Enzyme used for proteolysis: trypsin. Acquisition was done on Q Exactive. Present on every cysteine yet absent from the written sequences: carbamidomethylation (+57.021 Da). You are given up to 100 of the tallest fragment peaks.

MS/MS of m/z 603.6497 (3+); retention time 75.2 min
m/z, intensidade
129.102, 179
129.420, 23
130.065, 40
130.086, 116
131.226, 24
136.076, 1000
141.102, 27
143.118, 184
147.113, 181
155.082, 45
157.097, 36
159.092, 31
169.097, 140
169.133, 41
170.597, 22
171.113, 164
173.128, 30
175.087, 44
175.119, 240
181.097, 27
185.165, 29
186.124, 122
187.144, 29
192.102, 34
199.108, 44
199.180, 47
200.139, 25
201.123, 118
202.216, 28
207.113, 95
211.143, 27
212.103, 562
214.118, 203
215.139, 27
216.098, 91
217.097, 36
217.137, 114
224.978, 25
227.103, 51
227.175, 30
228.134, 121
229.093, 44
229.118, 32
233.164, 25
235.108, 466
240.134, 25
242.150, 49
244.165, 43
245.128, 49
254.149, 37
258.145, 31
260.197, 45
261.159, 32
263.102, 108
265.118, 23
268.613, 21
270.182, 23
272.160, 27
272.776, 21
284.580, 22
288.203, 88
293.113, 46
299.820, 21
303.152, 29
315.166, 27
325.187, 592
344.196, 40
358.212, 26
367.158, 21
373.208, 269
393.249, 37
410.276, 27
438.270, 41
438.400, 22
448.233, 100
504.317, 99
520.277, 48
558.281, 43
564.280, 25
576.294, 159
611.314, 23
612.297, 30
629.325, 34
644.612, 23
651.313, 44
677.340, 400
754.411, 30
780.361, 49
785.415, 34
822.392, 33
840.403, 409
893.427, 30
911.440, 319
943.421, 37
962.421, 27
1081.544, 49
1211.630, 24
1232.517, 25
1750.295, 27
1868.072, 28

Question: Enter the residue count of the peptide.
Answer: Peptide length = 16 residues.

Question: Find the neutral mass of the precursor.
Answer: 1807.927 Da, which is the difference m/z − 1.00728 multiplied by 3.

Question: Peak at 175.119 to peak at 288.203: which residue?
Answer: The peaks are 113.084 apart, matching leucine or isoleucine (L/I) with residue mass 113.084.

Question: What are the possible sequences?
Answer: VNNTSLVGLAYTQCLR
ID confidence: 0.99

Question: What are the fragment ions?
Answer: 175.119: y1, 288.203: y2, 448.233: y3, 576.294: y4, 677.340: y5, 840.403: y6, 911.440: y7, 1081.544: y9, 214.118: b2, 629.325: b6, 785.415: b8, 558.281: y4-H2O, 822.392: y6-H2O, 893.427: y7-H2O, 611.314: b6-H2O, 612.297: b6-NH3, 186.124: a2, 242.150: GLA internal, 270.182: LVG internal, 136.076: imm Y
Another precursor seems to contribute: DFYEMFPEK (2+), giving 147.113: y1, 263.102: b2, 373.208: y3, 520.277: y4, 651.313: y5, 780.361: y6, 943.421: y7